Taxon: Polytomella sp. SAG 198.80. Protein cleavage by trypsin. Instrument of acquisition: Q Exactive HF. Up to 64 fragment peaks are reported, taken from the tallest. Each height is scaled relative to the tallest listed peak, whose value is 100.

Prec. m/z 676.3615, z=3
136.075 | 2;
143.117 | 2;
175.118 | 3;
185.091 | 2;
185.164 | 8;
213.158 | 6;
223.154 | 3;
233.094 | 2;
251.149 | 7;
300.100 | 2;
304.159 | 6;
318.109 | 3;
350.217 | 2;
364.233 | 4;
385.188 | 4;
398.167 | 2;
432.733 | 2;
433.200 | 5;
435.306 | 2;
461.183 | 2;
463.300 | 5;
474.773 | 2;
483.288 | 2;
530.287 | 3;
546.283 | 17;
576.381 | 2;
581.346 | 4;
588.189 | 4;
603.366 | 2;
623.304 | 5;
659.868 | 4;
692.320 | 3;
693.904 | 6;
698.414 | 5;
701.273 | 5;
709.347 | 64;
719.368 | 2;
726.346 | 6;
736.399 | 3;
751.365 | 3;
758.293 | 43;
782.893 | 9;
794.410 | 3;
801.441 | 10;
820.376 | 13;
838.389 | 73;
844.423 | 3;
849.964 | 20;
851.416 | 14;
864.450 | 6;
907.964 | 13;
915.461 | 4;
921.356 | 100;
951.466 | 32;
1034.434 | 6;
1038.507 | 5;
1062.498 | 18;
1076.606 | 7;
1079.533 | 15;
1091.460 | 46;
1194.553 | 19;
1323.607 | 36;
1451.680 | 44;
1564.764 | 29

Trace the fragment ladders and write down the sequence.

The precursor ion (m/z 676.3615, charge 3+) has a neutral mass of 2026.063 Da.

y ladder as read from the C-terminus, with water plus a proton (19.018) as the base:
y1 175.118: +156.100 = R
y2 304.159: +129.041 = E
y3 433.200: +129.041 = E
y4 546.283: +113.083 = L/I
y5 709.347: +163.064 = Y
y6 838.389: +129.042 = E
y7 951.466: +113.077 = L/I
y8 1079.533: +128.067 = Q
y9 1194.553: +115.020 = D
y10 1323.607: +129.054 = E
Taking the last y ion from MH+ leaves 703.46 = an unresolved gap

b ions, from the N-terminus, starting at a proton (1.007):
b2 213.158: +212.151 = a gap that fits L/I + V (order open)
b4 463.300: +250.142 = a gap that fits H + L/I (order open)
b5 576.381: +113.081 = L/I
b? 1076.606: +500.225 = an unresolved gap

Joining the ladders at b 576.381 and y 1323.607: 128.09 = K

Partial sequence: {212.151}{250.142}LKEDQLEYLEER. L is written for L/I.

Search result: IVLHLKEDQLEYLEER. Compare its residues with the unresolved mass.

212.151: IV, 212.152 by calculation
250.142: LH, 250.143 by calculation
The whole peptide comes to 2026.074 Da, against 2026.063 measured.

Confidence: 99%
Peak annotations: 838.39 = y(6) | 709.35 = y(5) | 1451.68 = y(11) | 1323.61 = y(10) | 951.47 = y(7) | 1564.76 = y(12) | 1194.55 = y(9) | 1062.50 = y(8)-NH3 | 546.28 = y(4) | 1079.53 = y(8) | 851.42 = y(13)++ | 820.38 = y(6)-H2O | 907.96 = y(14)++ | 782.89 = y(12)++ | 185.16 = a(2) | 1076.61 = b(9) | 251.15 = int LH | 726.35 = y(11)++ | 213.16 = b(2) | 304.16 = y(2) | 433.20 = y(3) | 463.30 = b(4) | 364.23 = int LHL | 659.87 = b(11)++ | 175.12 = y(1) | 692.32 = y(5)-NH3 | 530.29 = b(9)-NH3++ | 223.15 = int LH-CO | 474.77 = b(8)++ | 136.08 = imm. Y | 576.38 = b(5) | 350.22 = int VLH | 435.31 = a(4)